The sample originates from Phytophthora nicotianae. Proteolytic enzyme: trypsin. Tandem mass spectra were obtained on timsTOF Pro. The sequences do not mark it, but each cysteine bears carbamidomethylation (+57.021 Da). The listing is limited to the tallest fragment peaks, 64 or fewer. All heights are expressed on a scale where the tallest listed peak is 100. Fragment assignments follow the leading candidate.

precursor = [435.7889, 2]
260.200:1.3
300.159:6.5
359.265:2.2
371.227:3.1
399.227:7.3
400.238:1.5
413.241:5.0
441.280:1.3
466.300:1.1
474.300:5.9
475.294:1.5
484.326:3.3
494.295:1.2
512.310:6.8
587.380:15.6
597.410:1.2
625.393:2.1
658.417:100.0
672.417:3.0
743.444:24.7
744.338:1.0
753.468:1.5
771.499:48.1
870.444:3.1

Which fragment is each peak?
ion	m/z
y6	658.42
y7	771.50
y5	587.38
internal-ALDV	399.23
b5	512.31
internal-ALD	300.16
y4	474.30
internal-LALD	413.24
y3	359.27
y2	260.20
b5-18	494.30

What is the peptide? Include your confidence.
1) VLALDVLK [0.99]

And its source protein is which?
Importin subunit alpha (L914_02157, W2P2Q2), residues 431 to 438; number of other genes with the same peptide: 3.

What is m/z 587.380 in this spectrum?
m/z 587.380 represents y5, namely the last 5 residues (LDVLK), charge 1+.

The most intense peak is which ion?
For m/z 658.417, the assignment is y6: the last 6 residues (ALDVLK), charge 1+.